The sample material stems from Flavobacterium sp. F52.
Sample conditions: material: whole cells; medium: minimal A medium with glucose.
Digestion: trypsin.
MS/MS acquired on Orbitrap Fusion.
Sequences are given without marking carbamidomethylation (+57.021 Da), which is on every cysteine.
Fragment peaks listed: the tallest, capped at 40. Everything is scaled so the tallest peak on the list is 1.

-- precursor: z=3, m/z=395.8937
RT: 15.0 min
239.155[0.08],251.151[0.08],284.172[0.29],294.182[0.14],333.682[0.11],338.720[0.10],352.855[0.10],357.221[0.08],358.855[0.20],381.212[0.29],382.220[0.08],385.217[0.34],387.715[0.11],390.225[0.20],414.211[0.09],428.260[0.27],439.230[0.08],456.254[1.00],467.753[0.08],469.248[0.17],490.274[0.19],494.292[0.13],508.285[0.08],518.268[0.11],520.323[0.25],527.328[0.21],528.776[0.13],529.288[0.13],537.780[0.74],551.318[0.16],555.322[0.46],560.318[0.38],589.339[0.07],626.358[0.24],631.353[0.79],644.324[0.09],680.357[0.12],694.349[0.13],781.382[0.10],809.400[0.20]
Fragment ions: 284.172 [y2] | 357.221 [a3] | 385.217 [b3] | 414.211 [int(YLH)] | 428.260 [a4] | 439.230 [b4-17] | 456.254 [b4] | 527.328 [a5] | 555.322 [b5] | 560.318 [y4] | 626.358 [b6] | 631.353 [y5]
Candidate: VREAVAYLHK, probability 99%
Modified residues: none
Elemental formula: C54H88N16O14
Calculated mass: 1184.6666 Da
Precursor mass error: -6.2 ppm
Share of listed intensity explained: 49%
Cleavages seen: 5 of 9
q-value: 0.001
Neutral mass: 1184.659 Da
Order taken from the database: V1-E3, Y7-L8, H9-K10
Probably mixed in: LHKEEGLSFK (3+), giving 251.151 [b2] | 294.182 [y2] | 381.212 [y3] | 494.292 [y4] | 508.285 [b4] | 551.318 [y5] | 680.357 [y6] | 694.349 [b6] | 809.400 [y7]